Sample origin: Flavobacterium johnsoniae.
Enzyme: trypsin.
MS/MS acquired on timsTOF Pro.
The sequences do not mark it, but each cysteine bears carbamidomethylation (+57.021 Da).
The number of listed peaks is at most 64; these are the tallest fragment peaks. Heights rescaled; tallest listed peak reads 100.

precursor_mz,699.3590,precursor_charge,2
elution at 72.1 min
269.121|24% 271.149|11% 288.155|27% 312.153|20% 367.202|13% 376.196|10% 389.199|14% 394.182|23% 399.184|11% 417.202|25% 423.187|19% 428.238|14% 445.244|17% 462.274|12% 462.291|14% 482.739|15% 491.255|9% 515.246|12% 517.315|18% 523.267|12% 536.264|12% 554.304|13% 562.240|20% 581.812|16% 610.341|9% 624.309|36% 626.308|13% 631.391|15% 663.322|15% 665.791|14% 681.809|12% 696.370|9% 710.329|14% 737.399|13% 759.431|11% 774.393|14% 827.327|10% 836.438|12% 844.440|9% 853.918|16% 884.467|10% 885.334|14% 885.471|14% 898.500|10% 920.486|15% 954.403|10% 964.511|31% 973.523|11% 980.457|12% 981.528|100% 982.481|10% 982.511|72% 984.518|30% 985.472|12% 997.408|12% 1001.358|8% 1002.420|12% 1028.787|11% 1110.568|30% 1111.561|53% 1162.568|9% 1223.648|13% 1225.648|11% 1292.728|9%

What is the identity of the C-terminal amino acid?
The residue is arginine (R).

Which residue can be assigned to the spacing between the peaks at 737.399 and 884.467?
The distance between the peaks is 147.068, which fits the residue mass of phenylalanine (F), 147.068.

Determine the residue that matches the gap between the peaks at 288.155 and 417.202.
It works out to 129.047, which fits glutamate (E) (residue mass 129.043).

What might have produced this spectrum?
  SSIEPFLTFSNR (prob. 99%)

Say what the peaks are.
288.16 = b3 | 376.20 = y3 | 399.18 = b4-H2O | 417.20 = b4 | 482.74 = y8-NH3^2 | 491.26 = y8^2 | 523.27 = y4 | 624.31 = y5 | 737.40 = y6 | 774.39 = b7 | 884.47 = y7 | 964.51 = y8-NH3 | 981.53 = y8 | 1110.57 = y9 | 1223.65 = y10

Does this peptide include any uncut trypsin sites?
No missed cleavages.

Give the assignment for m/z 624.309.
The ion observed at m/z 624.309 is y5. It represents the last 5 residues (TFSNR), charge 1+.

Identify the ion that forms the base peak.
m/z: 981.528 | Ion: y8 | Description: the last 8 residues (PFLTFSNR), charge 1+